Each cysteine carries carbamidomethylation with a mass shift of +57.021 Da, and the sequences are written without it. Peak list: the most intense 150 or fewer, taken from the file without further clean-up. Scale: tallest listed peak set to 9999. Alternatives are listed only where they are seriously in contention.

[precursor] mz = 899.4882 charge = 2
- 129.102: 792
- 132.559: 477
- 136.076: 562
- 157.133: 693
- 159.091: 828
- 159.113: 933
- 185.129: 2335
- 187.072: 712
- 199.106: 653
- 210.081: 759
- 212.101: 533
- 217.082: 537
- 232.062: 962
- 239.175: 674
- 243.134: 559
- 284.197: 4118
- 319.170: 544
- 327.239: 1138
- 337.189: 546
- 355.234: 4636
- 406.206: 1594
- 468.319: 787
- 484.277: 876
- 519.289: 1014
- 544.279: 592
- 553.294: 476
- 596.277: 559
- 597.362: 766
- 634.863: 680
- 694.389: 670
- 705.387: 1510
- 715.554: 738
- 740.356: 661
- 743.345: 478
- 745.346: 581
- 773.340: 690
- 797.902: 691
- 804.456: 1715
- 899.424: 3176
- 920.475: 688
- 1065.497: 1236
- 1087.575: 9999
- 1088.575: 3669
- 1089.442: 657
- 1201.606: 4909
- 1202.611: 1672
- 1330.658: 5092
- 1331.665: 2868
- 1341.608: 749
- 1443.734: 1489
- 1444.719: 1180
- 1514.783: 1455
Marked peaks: no ion series assigned
Peptide matches: not identified
Neutral mass: 1796.962 Da

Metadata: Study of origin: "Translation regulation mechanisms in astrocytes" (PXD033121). Source organism: Mus musculus. Cleavage enzyme: trypsin. How were the spectra acquired? On Q Exactive HF, using HCD.